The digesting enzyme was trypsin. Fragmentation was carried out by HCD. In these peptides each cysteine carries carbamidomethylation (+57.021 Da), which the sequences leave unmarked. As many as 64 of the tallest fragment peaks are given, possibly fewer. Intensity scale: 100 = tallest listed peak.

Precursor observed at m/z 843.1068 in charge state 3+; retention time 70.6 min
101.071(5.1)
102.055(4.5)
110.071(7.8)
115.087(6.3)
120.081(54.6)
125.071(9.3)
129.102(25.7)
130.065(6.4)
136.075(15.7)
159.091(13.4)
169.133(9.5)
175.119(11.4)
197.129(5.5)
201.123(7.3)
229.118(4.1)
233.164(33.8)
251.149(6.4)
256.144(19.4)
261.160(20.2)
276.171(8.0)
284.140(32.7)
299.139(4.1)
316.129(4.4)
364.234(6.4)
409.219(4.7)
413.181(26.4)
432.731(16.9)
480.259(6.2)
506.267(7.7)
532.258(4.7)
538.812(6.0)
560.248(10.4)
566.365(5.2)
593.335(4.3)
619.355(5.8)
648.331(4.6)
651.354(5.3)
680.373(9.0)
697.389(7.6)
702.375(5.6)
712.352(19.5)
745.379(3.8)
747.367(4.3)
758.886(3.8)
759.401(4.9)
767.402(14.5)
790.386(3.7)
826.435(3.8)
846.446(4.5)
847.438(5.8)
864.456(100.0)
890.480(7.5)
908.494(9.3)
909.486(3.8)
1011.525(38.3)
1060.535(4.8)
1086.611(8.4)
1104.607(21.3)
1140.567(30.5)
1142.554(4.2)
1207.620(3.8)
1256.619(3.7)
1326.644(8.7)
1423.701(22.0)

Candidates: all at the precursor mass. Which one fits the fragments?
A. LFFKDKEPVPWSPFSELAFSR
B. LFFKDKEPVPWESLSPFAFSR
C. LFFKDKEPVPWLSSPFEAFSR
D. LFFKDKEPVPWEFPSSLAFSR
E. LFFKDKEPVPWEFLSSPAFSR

It is D, LFFKDKEPVPWEFPSSLAFSR.

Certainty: almost certain
Fragment annotation:
  102.055 imm E
  120.081 imm F
  159.091 imm W
  169.133 internal PV-CO
  175.119 y(1)
  197.129 internal PV
  201.123 internal SL
  233.164 a(2)
  256.144 internal PW-CO
  261.160 b(2)
  276.171 internal FK
  284.140 internal PW
  316.129 internal WE
  409.219 y(3)
  413.181 internal PWE
  432.731 y(8)++
  480.259 y(4)
  506.267 y(9)++
  560.248 internal PWEF
  593.335 y(5)
  651.354 b(5)
  680.373 y(6)
  712.352 y(12)++
  767.402 y(7)
  846.446 y(8)-H2O
  847.438 y(8)-NH3
  864.456 y(8)
  890.480 b(7)-H2O
  908.494 b(7)
  1011.525 y(9)
  1060.535 y(18)++
  1104.607 b(9)
  1140.567 y(10)
  1207.620 y(20)++
  1326.644 y(11)
  1423.701 y(12)